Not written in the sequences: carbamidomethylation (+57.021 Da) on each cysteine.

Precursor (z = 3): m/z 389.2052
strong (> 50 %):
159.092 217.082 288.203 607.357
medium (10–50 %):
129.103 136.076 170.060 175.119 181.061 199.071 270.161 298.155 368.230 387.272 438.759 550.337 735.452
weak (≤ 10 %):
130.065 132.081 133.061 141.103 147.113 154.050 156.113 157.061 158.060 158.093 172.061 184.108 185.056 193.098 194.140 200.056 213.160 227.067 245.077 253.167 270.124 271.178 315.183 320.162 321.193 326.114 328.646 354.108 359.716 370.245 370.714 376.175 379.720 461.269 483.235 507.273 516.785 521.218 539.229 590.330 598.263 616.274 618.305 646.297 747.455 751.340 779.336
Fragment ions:
607.357 y5
288.203 y2
217.082 a2
159.092 Imm-W
387.272 y3
136.076 Imm-Y
175.119 y1
735.452 y6
368.230 y6++
550.337 y4
245.077 b2
359.716 y6-NH3++
516.785 y8-H2O++
271.178 y2-NH3
158.093 y1-NH3
461.269 y7++
315.183 WK internal
227.067 b2-H2O
616.274 b5
779.336 b6
320.162 GYV internal
598.263 b5-H2O
194.140 y3++
590.330 y5-NH3
370.245 y3-NH3
213.160 VL internal
751.340 a6
Likeliest peptide: DEWKGYVLR [firm]
Cleavages seen: 7 of 8
Organism: Trichoplusia ni
Stretches of unproven order: D1-E2

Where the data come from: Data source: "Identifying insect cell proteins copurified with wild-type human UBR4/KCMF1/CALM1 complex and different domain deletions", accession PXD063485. The sample was prepared from Trichoplusia ni. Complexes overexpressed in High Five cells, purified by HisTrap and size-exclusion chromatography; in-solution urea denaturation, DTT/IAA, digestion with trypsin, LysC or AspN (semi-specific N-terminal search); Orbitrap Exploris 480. Sample conditions: strain: High Five cells; material: purified recombinant human UBR4/KCMF1/CALM1 complex with copurified insect proteins; extract: HisTrap affinity and size-exclusion purification. Proteins were proteolysed with Asp-N. The peptide ions were fragmented by HCD; the mass spectrometer was Orbitrap Exploris 480.